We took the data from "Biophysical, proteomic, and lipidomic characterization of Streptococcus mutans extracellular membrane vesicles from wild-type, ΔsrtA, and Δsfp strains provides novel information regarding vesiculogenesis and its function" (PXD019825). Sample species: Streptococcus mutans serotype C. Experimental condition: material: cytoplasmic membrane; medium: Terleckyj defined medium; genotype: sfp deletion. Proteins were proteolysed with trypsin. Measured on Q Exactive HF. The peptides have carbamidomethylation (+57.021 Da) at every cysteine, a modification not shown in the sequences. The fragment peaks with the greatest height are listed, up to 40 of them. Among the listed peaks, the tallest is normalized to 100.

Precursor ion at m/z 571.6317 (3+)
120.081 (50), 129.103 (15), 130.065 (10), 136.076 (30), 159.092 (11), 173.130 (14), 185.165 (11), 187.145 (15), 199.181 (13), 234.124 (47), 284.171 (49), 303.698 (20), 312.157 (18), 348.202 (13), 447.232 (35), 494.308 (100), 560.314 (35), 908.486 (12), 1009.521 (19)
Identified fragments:
120.081 immonium F
129.103 y1-H2O
234.124 a2
284.171 y2
348.202 PIH internal
494.308 y4
908.486 y8
1009.521 y9
Putative peptide: NFDTLLTDDAIPIHK
Probability correct: 90%
Formula: C77H121N19O25
Theoretical neutral mass: 1711.8781 Da
Precursor mass error: -2.8 ppm
Explained intensity: 59%
Backbone bonds with an ion: 4 of 14
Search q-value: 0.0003
Protein's organism: Streptococcus mutans
Precursor neutral mass: 1711.873 Da
Residues the ladder does not order: N1-L6, D8-I11, P12-I13, H14-K15